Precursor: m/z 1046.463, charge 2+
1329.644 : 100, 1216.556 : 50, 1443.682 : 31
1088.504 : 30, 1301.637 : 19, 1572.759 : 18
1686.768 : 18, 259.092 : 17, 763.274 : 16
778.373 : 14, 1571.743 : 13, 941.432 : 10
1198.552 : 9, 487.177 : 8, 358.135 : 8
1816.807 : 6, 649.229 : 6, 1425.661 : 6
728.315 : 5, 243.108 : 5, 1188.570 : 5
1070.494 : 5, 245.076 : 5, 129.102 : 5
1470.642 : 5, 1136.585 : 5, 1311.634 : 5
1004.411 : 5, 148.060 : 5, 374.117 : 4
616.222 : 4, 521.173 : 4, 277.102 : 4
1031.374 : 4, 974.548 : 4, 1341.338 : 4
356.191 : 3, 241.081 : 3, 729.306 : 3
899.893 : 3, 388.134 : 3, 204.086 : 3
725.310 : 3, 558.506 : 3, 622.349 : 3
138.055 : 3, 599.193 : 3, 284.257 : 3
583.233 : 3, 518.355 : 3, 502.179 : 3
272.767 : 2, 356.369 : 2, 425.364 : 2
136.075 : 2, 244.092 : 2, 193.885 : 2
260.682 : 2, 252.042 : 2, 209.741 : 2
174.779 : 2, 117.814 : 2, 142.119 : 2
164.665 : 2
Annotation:
y1 148.060
y2 277.102
y4 521.173
y5 649.229
y6 763.274
y8 1004.411
y11 1470.642
b6 778.373
b7 941.432
b8 1088.504
b9 1216.556
b10 1329.644
b11 1443.682
b12 1571.743
b13 1686.768
y2-H2O 259.092
y3-H2O 388.134
b8-H2O 1070.494
b9-H2O 1198.552
b10-H2O 1311.634
b11-H2O 1425.661
b14-NH3 2+ 899.893
a9 1188.570
NQ internal 243.108
QD internal 244.092
DE internal 245.076
QIN internal 356.191
NQD internal 358.135
DEE internal 374.117
NQDE internal 487.177
QDEE internal 502.179
immonium Y 136.075
b12 M+1 1572.759
Leading candidate: ESYELRYFQINQDEEE
ID confidence: firm, 99%
Other contenders: n/a
Modifications: none
Calculated mass: 2090.9069 Da
Intensity explained: 79%
Cleavages seen: 11 of 15
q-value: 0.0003

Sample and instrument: The sample was prepared from Bos taurus. Keep in mind that nobody digested this sample with a protease before measuring it.